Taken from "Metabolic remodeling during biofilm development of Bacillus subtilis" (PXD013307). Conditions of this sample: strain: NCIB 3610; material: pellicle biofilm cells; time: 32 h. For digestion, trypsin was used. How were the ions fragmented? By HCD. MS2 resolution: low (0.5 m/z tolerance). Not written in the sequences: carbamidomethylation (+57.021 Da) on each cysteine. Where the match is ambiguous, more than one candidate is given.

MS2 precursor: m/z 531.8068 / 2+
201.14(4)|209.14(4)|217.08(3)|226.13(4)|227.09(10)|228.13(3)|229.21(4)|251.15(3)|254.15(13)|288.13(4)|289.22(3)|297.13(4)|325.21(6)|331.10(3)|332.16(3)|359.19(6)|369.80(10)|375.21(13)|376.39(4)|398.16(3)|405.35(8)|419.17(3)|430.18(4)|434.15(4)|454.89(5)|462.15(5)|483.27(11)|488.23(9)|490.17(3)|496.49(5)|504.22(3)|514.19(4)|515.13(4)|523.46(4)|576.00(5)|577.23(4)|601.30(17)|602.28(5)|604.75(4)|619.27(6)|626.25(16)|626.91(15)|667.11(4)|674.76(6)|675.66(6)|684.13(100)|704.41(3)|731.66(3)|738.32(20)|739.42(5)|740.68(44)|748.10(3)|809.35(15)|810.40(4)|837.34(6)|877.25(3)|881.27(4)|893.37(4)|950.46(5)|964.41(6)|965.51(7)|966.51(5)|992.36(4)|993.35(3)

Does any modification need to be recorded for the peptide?
No.

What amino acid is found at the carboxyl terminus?
Arginine (R).

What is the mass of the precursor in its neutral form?
1061.599 Da. Working: subtract the proton mass 1.00728 from the m/z, then multiply by 2.

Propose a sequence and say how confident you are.
PGVAHLELAR [99%]

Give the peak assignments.
m/z 226.13: a3
m/z 254.15: b3
m/z 297.13: a4
m/z 325.21: b4
m/z 359.19: y3
m/z 369.80: y6 2+
m/z 405.35: y7 2+
m/z 462.15: b5
m/z 483.27: y9 2+
m/z 488.23: y4
m/z 601.30: y5
m/z 602.28: y5 isotope
m/z 704.41: b7
m/z 738.32: y6
m/z 739.42: y6 isotope
m/z 809.35: y7
m/z 810.40: y7 isotope
m/z 965.51: y9

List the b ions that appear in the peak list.
b3, b4, b5 and b7.

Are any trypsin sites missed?
None present.

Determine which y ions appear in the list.
y3, y4, y5, y6, y7 and y9.

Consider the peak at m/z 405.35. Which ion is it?
The annotation at m/z 405.35 is y7 2+, which stands for the last 7 residues (AHLELAR), charge 2+.